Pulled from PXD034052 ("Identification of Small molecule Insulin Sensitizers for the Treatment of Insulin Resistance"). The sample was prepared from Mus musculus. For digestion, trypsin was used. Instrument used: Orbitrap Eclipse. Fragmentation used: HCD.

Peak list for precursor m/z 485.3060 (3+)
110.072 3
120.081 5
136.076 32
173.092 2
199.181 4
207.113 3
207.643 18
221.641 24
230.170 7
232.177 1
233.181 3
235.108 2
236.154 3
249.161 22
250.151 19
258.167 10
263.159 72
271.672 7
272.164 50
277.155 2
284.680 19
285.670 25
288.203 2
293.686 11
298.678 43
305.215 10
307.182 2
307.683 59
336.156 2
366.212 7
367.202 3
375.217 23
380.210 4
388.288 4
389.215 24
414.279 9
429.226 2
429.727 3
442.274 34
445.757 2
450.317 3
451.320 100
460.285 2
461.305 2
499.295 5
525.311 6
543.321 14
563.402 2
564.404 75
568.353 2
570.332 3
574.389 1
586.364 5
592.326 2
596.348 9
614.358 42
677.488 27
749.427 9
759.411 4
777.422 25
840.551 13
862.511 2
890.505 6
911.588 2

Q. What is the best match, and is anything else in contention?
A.
1) [+304.2071]-HTAYLIK[+304.2071] (secure)

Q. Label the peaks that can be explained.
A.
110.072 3 imm(H)
120.081 5 unassigned
136.076 32 imm(Y)
173.092 2 int TA
199.181 4 unassigned
207.113 3 int AY-28
207.643 18 unassigned
221.641 24 b(1)^2
230.170 7 unassigned
232.177 1 unassigned
233.181 3 unassigned
235.108 2 int AY
236.154 3 unassigned
249.161 22 int YL-28
250.151 19 unassigned
258.167 10 unassigned
263.159 72 b(2)-18^2
271.672 7 unassigned
272.164 50 b(2)^2
277.155 2 int YL
284.680 19 unassigned
285.670 25 unassigned
288.203 2 unassigned
293.686 11 unassigned
298.678 43 b(3)-18^2
305.215 10 whole tag
307.182 2 unassigned
307.683 59 b(3)^2
336.156 2 int TAY
366.212 7 unassigned
367.202 3 unassigned
375.217 23 unassigned
380.210 4 b(4)-18^2
388.288 4 unassigned
389.215 24 b(4)^2
414.279 9 a(1)
429.226 2 unassigned
429.727 3 unassigned
442.274 34 b(1)
445.757 2 b(5)^2
450.317 3 unassigned
451.320 100 y(1)
460.285 2 unassigned
461.305 2 unassigned
499.295 5 unassigned
525.311 6 b(2)-18
543.321 14 b(2)
563.402 2 unassigned
564.404 75 y(2)
568.353 2 unassigned
570.332 3 unassigned
574.389 1 unassigned
586.364 5 a(3)
592.326 2 unassigned
596.348 9 b(3)-18
614.358 42 b(3)
677.488 27 y(3)
749.427 9 a(4)
759.411 4 b(4)-18
777.422 25 b(4)
840.551 13 y(4)
862.511 2 a(5)
890.505 6 b(5)
911.588 2 y(5)